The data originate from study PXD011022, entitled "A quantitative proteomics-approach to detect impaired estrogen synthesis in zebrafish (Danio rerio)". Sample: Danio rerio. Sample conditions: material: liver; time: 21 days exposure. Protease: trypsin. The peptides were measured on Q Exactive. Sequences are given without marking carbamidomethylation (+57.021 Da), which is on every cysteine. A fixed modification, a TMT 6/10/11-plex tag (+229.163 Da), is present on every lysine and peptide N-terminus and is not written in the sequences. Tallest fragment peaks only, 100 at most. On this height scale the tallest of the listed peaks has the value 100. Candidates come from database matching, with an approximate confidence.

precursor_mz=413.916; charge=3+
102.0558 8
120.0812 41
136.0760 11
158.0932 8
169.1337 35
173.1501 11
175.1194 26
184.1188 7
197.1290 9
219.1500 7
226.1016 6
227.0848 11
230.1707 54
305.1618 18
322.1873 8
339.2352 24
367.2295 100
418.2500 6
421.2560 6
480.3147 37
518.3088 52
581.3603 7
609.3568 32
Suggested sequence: HLEIPVFR
Reliability: 0.99
Modified residues: only the fixed ones; Formula: C56[13C]4H95N14[15N]O13; Monoisotopic mass: 1238.7338 Da; Bond coverage: 7 of 7; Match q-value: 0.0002; Protein match: Uncharacterized protein isoform X1 (si:dkey-4e7.3, A0A8M2BES5); Observed mass: 1238.726 Da
Peak annotations: 175.1194 = y1 | 322.1873 = y2 | 421.2560 = y3 | 518.3088 = y4 | 367.2295 = b1 | 184.1188 = b1++ | 480.3147 = b2 | 609.3568 = b3 | 158.0932 = y1-NH3 | 305.1618 = y2-NH3 | 339.2352 = a1 | 581.3603 = a3 | 169.1337 = PV-CO internal | 197.1290 = PV internal | 102.0558 = imm(E) | 120.0812 = imm(F) | 230.1707 = cleaved tag